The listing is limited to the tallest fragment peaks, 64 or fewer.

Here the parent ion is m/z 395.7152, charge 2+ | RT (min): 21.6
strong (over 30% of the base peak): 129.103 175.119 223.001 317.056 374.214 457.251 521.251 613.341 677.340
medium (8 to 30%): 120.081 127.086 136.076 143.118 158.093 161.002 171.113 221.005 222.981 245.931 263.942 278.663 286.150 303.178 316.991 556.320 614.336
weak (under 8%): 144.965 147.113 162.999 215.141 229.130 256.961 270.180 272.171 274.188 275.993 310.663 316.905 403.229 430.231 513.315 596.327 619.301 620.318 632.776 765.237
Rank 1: LGVM[Oxidation]AQR
Assignment confidence: near certain
PTMs: oxidation on M4 | Error: -1.1 ppm | Share of listed intensity explained: 50% | Backbone bonds with an ion: 6 of 6 | Organism: Salpingoeca rosetta
Peak identities:
  143.118 a2
  158.093 y1-NH3
  171.113 b2
  175.119 y1
  270.180 b3
  278.663 y5-CH4SO^2
  286.150 y2-NH3
  303.178 y2
  310.663 y5^2
  374.214 y3
  457.251 y4-CH4SO
  521.251 y4
  556.320 y5-CH4SO
  613.341 y6-CH4SO
  620.318 y5
  677.340 y6

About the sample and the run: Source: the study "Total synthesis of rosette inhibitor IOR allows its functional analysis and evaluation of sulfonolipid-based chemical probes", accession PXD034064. Enzyme: trypsin.